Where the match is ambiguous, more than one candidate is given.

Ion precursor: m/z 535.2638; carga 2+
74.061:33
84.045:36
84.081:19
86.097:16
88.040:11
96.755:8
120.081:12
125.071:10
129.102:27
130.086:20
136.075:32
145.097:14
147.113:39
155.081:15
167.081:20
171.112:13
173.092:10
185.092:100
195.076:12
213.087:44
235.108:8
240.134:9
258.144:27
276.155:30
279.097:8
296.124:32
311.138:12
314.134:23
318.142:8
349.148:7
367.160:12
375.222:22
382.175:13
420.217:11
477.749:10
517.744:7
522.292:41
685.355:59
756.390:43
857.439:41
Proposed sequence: SVMTEFVEK
Est. probability: 0.99
Calculated monoisotopic mass: 1068.5161 Da
Error: -2.9 ppm
Intensity explained: 33%
Protein: Interferon-related developmental regulator N-terminal domain-containing protein (TRIADDRAFT_56786, B3RWK9)
Residues: 60-68
Annotation:
imm(T): 74.061
imm(E-H2O): 84.045
imm(K-NH3): 84.081
imm(F): 120.081
y1-H2O: 129.102
y1-NH3: 130.086
y1: 147.113
y2-H2O: 258.144
y2: 276.155
y3: 375.222
y4: 522.292

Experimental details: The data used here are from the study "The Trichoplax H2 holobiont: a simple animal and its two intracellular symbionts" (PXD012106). Taxonomy: Trichoplax sp. H2. Enzyme: trypsin. MS/MS on Q Exactive, fragmentation by HCD.